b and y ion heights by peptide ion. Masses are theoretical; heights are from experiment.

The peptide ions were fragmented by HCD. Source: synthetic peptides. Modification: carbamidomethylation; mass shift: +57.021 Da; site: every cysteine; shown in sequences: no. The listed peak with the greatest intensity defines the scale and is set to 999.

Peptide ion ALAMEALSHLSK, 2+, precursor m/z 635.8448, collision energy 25
147.1128 128 y1+
185.1284 456 b2+
234.1448 199 y2+
256.1656 458 b3+
347.2289 57 y3+
387.2061 73 b4+
442.7455 15 y8++
484.2878 103 y4+
508.2657 278 y9++
516.2487 95 b5+
543.7842 999 y10++
571.3198 307 y5+
587.2858 125 b6+
600.3263 207 y11++
684.4039 228 y6+
700.3698 84 b7+
755.4410 453 y7+
787.4019 22 b8+
884.4836 579 y8+
924.4608 27 b9+
1015.5241 474 y9+
1037.5448 174 b10+
1086.5612 686 y10+
1124.5769 97 b11+

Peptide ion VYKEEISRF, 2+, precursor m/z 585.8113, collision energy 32
166.0863 17 y1+
263.1390 79 b2+
322.1874 23 y2+
326.1767 3 y5++
381.7053 15 b6++
391.2340 19 b3+
409.2194 98 y3+
425.2213 4 b7++
454.7455 654 y7++
503.2718 34 b8++
520.2766 79 b4+
522.3035 168 y4+
536.2771 320 y8++
649.3192 21 b5+
651.3461 415 y5+
780.3887 999 y6+
908.4836 643 y7+
1071.5470 106 y8+

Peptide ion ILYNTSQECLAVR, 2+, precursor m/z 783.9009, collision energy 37
175.1190 660 y1+
227.1754 999 b2+
274.1874 227 y2+
345.2245 436 y3+
390.2387 56 b3+
438.2238 7 y7++
458.3085 209 y4+
481.7398 8 y8++
504.2816 17 b4+
605.3293 11 b5+
618.3392 561 y5+
747.3818 536 y6+
875.4404 456 y7+
962.4724 897 y8+
1063.5200 677 y9+
1177.5630 713 y10+
1340.6263 604 y11+
1453.7104 63 y12+

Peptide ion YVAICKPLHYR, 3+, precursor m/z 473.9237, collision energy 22
175.1190 4 y1+
263.1390 136 b2+
334.1761 27 b3+
338.1823 7 y2+
343.1927 7 y5++
407.2401 5 y6++
475.2412 9 y3+
487.2555 85 y7++
543.7975 83 y8++
579.3160 999 y9++
588.3253 3 y4+
623.3260 6 b10++
628.8502 95 y10++
685.3780 49 y5+
813.4730 7 y6+
973.5037 10 y7+

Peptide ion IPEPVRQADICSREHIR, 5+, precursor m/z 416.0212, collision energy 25
175.1190 26 y1+
211.1441 9 b2+
213.1346 2 y3++
288.2030 13 y2+
319.8276 7 y7+++
340.1867 3 b3+
357.5223 21 y8+++
399.2225 49 y6++
410.7374 3 b7++
425.2619 6 y3+
446.2560 3 b8++
479.2378 94 y7++
503.7694 23 b9++
514.2635 31 y12+++
535.7798 96 y8++
547.2864 26 y13+++
554.3045 2 y4+
579.6373 999 y14+++
593.2933 40 y9++
596.9651 2 b15+++
622.6515 160 y15+++
628.8118 9 y10++
692.8411 8 y11++
1006.5316 1 b9+

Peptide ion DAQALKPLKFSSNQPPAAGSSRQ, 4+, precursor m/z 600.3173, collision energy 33
147.0764 328 y1+
187.0713 199 b2+
239.1244 23 y4++
267.6352 12 y5++
303.1537 7 y6++
303.1775 13 y2+
314.1767 19 b6++
315.1299 254 b3+
386.1670 400 b4+
387.1987 219 y8++
390.2096 97 y3+
435.7250 999 y9++
467.5893 44 b13+++
477.2416 178 y4+
499.2511 215 b5+
510.2755 54 b14+++
534.2631 594 y5+
542.6264 18 b15+++
556.8268 10 b10++
574.9773 8 b16+++
605.3002 505 y6+
627.3461 32 b6+
643.8588 18 b12++
676.3373 344 y7+
700.8802 141 b13++
724.3988 21 b7+
751.3976 20 b22+++
764.9095 223 b14++
773.3900 607 y8+
813.4359 13 b15++
837.4828 31 b8+
870.4428 105 y9+
886.4579 22 y17++
897.4809 25 b17++

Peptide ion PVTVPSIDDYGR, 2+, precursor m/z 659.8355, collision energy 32
175.1190 19 y1+
197.1284 225 b2+
232.1404 6 y2+
298.1761 354 b3+
395.2037 191 y3+
397.2445 50 b4+
461.7169 59 y8++
494.2973 3 b5+
510.2307 96 y4+
625.2576 25 y5+
738.3417 26 y6+
825.3737 57 y7+
922.4265 999 y8+
1021.4949 94 y9+
1122.5426 291 y10+
1221.6110 37 y11+

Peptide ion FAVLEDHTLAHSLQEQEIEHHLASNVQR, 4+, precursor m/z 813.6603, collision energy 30
175.1190 300 y1+
219.1128 999 b2+
318.1812 439 b3+
462.7541 360 y8++
516.2889 122 y4+
531.2836 212 y9++
603.3209 136 y5+
617.8144 131 b11++
661.3304 234 b12++
673.3398 83 y17+++
674.3580 492 y6+
675.3348 153 b6+
717.8724 73 b13++
719.0261 105 y18+++
780.3999 130 y20+++
780.8975 101 y13++
781.9017 184 b14++
787.4421 520 y7+
822.3997 118 b21+++
845.4188 207 y14++
846.4230 137 b15++
859.7687 189 y22+++
860.0944 296 b22+++
898.1111 183 y23+++
909.4481 219 y15++
910.4523 165 b16++
924.5010 338 y8+
941.1252 503 y24+++
965.9901 330 y16++
974.9736 111 b17++
978.8199 592 y25+++
1009.5061 403 y17++
1011.8428 438 y26+++
1026.5073 155 b27+++
1026.5255 155 b9+
1035.5217 189 y27+++
1061.5599 184 y9+
1078.0356 113 y18++
1097.5626 176 b10+
1113.5542 173 y19++

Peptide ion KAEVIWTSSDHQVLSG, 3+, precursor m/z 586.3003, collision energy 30
163.0713 852 y2+
200.1394 45 b2+
276.1554 51 y3+
329.1819 37 b3+
364.2105 31 b6++
428.2504 116 b4+
541.3344 286 b5+
627.8093 146 b11++
691.8386 999 b12++
727.4138 210 b6+
741.3728 762 b13++
797.9149 171 b14++
828.4614 41 b7+
1117.5524 33 b10+
1254.6113 36 b11+

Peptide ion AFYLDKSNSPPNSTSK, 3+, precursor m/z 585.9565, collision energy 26
147.1128 7 y1+
219.1128 172 b2+
234.1448 14 y2+
335.1925 8 y3+
365.6901 131 y7++
382.1761 60 b3+
409.2061 18 y8++
422.2245 9 y4+
470.2322 3 b8++
495.2602 9 b4+
513.7482 9 b9++
536.2675 7 y5+
562.2745 19 b10++
573.7911 49 y11++
610.2871 10 b5+
631.3046 175 y12++
633.3203 124 y6+
687.8466 309 y13++
730.3730 179 y7+
738.3821 3 b6+
761.8622 20 b14++
769.3783 999 y14++
817.4050 39 y8+
825.4141 4 b7+
842.9125 33 y15++
931.4479 22 y9+
939.4570 10 b8+
1018.4800 49 y10+
1026.4891 32 b9+
1261.6019 10 y12+

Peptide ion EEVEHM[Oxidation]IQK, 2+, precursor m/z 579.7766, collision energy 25
147.1128 519 y1+
259.0925 690 b2+
275.1714 240 y2+
336.6785 93 y5++
358.1609 208 b3+
386.1525 28 b6++
388.2554 122 y3+
401.1998 120 y6++
442.6945 21 b7++
450.7340 999 y7++
487.2035 140 b4+
506.7238 41 b8++
515.2553 268 y8++
535.2908 323 y4+
624.2624 185 b5+
672.3497 703 y5+
771.2978 111 b6+
801.3923 645 y6+
884.3818 248 b7+
900.4608 453 y7+
1012.4404 362 b8+
1029.5034 21 y8+

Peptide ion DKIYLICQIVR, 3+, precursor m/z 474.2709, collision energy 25
175.1190 110 y1+
194.1394 7 y3++
244.1292 40 b2+
258.1686 14 y4++
274.1874 183 y2+
317.1840 24 b5++
338.1840 290 y5++
357.2133 56 b3+
373.7260 31 b6++
387.2714 280 y3+
394.7260 81 y6++
451.2680 13 y7++
453.7413 8 b7++
515.3300 543 y4+
517.7706 8 b8++
520.2766 202 b4+
633.3607 819 b5+
675.3607 999 y5+
746.4447 318 b6+
788.4447 113 y6+
906.4753 32 b7+
1034.5339 42 b8+

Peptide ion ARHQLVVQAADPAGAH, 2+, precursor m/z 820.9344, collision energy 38
156.0768 999 y1+
227.1139 167 y2+
228.1455 40 b2+
284.1353 224 y3+
355.1668 84 y8++
355.1725 84 y4+
365.2044 47 b3+
452.2252 469 y5+
466.7749 56 b8++
493.2630 39 b4+
502.2934 56 b9++
537.8120 12 b10++
567.2521 18 y6+
595.3254 61 b11++
606.3470 55 b5+
638.2892 10 y7+
643.8518 13 b12++
705.4155 97 b6+
707.8811 5 b14++
709.3264 16 y8+
804.4839 78 b7+
837.3849 6 y9+
932.5425 56 b8+
936.4534 7 y10+
1003.5796 34 b9+
1074.6167 55 b10+
1189.6437 670 b11+
1286.6964 8 b12+
1357.7335 10 b13+
1414.7550 37 b14+
1485.7921 36 b15+

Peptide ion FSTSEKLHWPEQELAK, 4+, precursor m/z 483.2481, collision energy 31
147.1128 428 y1+
218.1499 274 y2+
235.1077 261 b2+
331.2340 148 y3+
407.7189 429 y7++
460.2766 243 y4+
465.7376 37 b8++
500.7585 50 y8++
532.2790 48 y13+++
565.9615 171 y14+++
569.2880 43 y9++
588.3351 161 y5+
594.9722 232 y15+++
625.8300 39 y10++
671.8250 70 b11++
717.3777 158 y6+
754.3988 65 y12++
797.9149 314 y13++
800.3755 55 b13++
814.4305 999 y7+
930.4680 110 b8+
1000.5098 123 y8+